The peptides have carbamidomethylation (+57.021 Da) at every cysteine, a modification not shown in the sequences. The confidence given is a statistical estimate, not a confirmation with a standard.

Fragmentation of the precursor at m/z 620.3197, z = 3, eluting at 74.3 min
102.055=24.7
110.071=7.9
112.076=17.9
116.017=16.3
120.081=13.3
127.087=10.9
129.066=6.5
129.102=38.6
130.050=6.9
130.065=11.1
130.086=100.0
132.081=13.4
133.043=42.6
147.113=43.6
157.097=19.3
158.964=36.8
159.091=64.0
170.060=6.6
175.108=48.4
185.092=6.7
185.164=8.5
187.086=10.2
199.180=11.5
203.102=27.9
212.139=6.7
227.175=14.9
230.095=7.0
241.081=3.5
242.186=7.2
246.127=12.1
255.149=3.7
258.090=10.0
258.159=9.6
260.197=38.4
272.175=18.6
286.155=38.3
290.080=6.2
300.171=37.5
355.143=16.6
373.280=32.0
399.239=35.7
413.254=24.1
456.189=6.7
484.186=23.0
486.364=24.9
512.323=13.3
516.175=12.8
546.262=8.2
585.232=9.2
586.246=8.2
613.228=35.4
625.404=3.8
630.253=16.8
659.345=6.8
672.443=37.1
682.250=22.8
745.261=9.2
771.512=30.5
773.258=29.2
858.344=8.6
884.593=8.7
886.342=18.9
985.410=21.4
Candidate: TTPPCEECIVWLLLK - 0.99
Monoisotopic mass: 1857.9369 Da; Precursor mass error: +0.2 ppm; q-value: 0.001; Termini: one end was not made by the enzyme; Residues whose order the peaks leave open: P3-C8
Annotation:
immonium E	102.055
y1-H2O	129.102
y1-NH3	130.086
immonium C(cam)	133.043
y1	147.113
immonium W	159.091
a2	175.108
b2-H2O	185.092
b2	203.102
y2-H2O	242.186
y2	260.197
int PPC	355.143
y3	373.280
int IVW	399.239
int WLL	413.254
int TPPC	456.189
int PPCE	484.186
y4	486.364
int IVWL	512.323
int PCEE	516.175
int PPCEE	613.228
y5	672.443
y6	771.512
int PPCEEC	773.258
y7	884.593

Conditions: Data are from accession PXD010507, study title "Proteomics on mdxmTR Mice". Species: Mus musculus. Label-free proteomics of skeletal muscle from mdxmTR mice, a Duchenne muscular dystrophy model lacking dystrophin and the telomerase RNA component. Muscle homogenised in ammonium bicarbonate, desalted, RapiGest denaturation, TCEP reduction, iodoacetamide alkylation, overnight trypsin digestion; nano-LC (Ultimate 3000, 120 min) on Q Exactive, DDA top-10, HCD NCE 30. Sample conditions: strain: mdxmTR; material: skeletal muscle. The proteins were cleaved with trypsin. Instrument | Q Exactive.